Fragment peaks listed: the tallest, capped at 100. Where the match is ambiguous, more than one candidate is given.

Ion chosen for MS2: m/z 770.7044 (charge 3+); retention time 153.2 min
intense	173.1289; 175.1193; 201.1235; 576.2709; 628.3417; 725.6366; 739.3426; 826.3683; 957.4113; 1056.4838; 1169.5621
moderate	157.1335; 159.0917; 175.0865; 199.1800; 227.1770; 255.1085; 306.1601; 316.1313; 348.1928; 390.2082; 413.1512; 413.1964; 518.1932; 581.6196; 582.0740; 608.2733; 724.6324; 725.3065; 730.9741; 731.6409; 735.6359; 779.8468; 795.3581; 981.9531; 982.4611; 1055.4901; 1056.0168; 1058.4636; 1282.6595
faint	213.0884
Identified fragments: 175.1193: y1 +R, 390.2082: y3 +NT, 576.2709: y5 +GE, 739.3426: y6 +Y, 826.3683: y7 +S, 957.4113: y8 +M, 1056.4838: y9 +V, 1169.5621: y10 +L, 1282.6595: y11 +L, 981.9531: y16(2+), 1055.4901: y17(2+) +F, 201.1235: b2 +SL, 348.1928: b3 +F, 173.1289: a2, 199.1800: int LL-28, 227.1770: int LL, 316.1313: int WE, 159.0917: immonium W, 982.4611: y16(2+)+i
Candidates:
* SLFWENNHLLVMSYGENTR (confidence 0.99)
Modified residues: none | Calculated mass: 2309.0899 Da | Error: +0.6 ppm | Intensity explained: 68% | Bond coverage: 11 of 18 | Protein's organism: Mus musculus | Precursor neutral mass: 2309.091 Da | Order not shown by the fragments: S1-L2, W4-H8, G15-E16, N17-T18

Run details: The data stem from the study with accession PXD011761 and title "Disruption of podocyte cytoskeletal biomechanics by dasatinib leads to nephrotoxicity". Species of origin: Mus musculus. Sample details: strain: conditionally immortalized mouse podocyte line; material: differentiated podocytes (cultured cells); treatment: dasatinib; dose: 2 µM; time: 1 h treatment; extract: phosphotyrosine immunoprecipitation, in-gel trypsin digest. Peptides were generated by digestion with trypsin. Tandem mass spectra were obtained on Q Exactive.